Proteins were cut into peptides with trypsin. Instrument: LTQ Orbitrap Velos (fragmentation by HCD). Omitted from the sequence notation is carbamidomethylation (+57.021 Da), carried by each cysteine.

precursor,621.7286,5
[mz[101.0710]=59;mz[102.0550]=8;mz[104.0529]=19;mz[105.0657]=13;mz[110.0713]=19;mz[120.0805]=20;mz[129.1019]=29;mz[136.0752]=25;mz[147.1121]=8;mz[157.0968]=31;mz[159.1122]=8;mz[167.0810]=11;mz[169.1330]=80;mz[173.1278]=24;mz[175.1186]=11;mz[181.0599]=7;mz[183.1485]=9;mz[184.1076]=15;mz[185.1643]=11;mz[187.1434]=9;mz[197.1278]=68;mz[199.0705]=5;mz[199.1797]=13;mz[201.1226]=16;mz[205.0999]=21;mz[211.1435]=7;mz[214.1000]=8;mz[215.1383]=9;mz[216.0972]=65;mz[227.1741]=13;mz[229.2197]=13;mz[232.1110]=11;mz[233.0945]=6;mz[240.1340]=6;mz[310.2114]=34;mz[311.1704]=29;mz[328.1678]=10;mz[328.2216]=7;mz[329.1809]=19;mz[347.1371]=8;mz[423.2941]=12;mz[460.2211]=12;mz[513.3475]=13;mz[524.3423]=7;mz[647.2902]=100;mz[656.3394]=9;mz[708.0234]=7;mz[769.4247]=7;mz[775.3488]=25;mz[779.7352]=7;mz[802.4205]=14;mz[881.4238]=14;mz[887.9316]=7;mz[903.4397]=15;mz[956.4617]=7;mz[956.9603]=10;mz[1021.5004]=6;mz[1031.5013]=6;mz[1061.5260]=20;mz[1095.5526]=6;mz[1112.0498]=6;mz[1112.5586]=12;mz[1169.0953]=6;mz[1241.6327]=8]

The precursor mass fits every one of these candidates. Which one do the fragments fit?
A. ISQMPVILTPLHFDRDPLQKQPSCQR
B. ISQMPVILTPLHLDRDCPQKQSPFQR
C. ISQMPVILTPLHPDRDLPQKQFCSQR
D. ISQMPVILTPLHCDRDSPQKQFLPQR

A. Matched fragment ions of the b and y series: 16 for A, 11 for B, 11 for C and 11 for D.

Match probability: 0.99
Peak labels:
647.2902 → y5
101.0710 → imm. Q
310.2114 → int PVI
311.1704 → b3-H2O
775.3488 → y6
173.1278 → a2
120.0805 → imm. F
1061.5260 → y17 2+
329.1809 → b3
104.0529 → imm. M
110.0713 → imm. H
201.1226 → b2
903.4397 → y7
460.2211 → b4
1112.5586 → y18 2+ iso1
423.2941 → int PVIL
175.1186 → y1
328.1678 → int MPV
956.9603 → y15 2+ iso1
656.3394 → b6
1241.6327 → y10
347.1371 → int SQM
956.4617 → y15 2+
708.0234 → y17 3+
887.9316 → y14 2+
328.2216 → int ILT
524.3423 → int PVILT
769.4247 → b7
1112.0498 → y18 2+
1031.5013 → y8